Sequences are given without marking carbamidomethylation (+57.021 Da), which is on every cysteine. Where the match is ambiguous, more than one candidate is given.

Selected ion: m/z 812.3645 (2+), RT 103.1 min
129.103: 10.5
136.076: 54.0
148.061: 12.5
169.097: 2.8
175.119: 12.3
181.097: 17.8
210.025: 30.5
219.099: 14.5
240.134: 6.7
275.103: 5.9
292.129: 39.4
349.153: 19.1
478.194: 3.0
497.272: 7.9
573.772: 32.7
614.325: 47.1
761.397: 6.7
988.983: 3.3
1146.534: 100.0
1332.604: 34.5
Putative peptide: YQGEPCQFPGAVDR, 90%
Mods: only the fixed ones; Monoisotopic mass: 1622.7147 Da; Precursor mass error: -0.2 ppm; Explained intensity: 77%; Bond coverage: 6 of 13; From protein: D-alanine--D-alanine ligase A (ddlA, Q88EV6); Protein's organism: Pseudomonas putida; Stretches of unproven order: Y1-Q2, P5-Q7, P9-D13
Explained peaks: 136.076 = immonium Y, 175.119 = y1, 275.103 = b2-NH3, 292.129 = b2, 349.153 = b3, 478.194 = b4, 573.772 = y10 2+, 614.325 = y6, 761.397 = y7, 1146.534 = y10, 1332.604 = y12

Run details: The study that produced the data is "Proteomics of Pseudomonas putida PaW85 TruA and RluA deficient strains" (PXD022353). Derived from Pseudomonas putida KT2440. Sample conditions: strain: PaW85 (KT2440 isogenic); material: whole cells; genotype: truA deletion; medium: M9 glucose + casamino acids; time: mid-log phase. The digestion used trypsin. Instrument: LTQ Orbitrap XL.